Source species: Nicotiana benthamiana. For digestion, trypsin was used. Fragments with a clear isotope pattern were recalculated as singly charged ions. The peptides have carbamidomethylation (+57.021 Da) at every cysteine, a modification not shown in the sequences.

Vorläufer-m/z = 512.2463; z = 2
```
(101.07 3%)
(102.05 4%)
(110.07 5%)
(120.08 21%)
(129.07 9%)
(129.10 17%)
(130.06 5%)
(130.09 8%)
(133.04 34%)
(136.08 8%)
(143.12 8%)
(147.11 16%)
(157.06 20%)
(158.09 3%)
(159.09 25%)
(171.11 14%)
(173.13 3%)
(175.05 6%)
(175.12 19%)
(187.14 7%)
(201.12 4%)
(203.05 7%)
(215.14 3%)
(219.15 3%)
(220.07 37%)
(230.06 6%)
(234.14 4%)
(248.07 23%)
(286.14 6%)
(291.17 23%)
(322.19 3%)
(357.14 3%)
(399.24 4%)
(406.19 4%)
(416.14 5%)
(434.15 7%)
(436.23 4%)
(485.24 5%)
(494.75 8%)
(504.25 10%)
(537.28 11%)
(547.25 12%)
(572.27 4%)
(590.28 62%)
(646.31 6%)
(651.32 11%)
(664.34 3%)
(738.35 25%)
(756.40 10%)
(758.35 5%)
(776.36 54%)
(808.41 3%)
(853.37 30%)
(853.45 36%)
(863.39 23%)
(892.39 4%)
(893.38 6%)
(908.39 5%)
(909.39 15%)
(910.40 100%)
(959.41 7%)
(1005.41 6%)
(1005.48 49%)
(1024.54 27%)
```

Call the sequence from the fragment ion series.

Precursor (2+) at m/z 512.2463: neutral mass 1022.478 Da.

y ladder from the C-terminus, baseline water + proton = 19.018:
y1 175.12: +156.10 = R
y2 322.19: +147.07 = F
y3 436.23: +114.04 = N
y4 537.28: +101.05 = T
y5 651.32: +114.04 = N
y6 738.35: +87.03 = S
y7 853.37: +115.02 = D
y8 910.40: +57.03 = G
Mass difference, last y ion to MH+: 113.09 = L/I

b series read N-terminus first; origin at a proton (1.007):
b2 171.11: +170.10 = perhaps A + V, or G + L/I (order unknown)
b3 286.14: +115.03 = D

We match the spectrum to IGDSNTNFR, calculated mass 1022.478 Da. The ladders do not distinguish L from I.

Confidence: 99%
Peaks accounted for: {"y1+": 175.12, "y2+": 322.19, "y3+": 436.23, "y4+": 537.28, "y5+": 651.32, "y6+": 738.35, "y7+": 853.37, "y8+": 910.40, "b2+": 171.11, "b3+": 286.14, "y1-NH3+": 158.09, "y8-H2O+": 892.39, "y8-NH3+": 893.38, "a2+": 143.12, "immonium F": 120.08}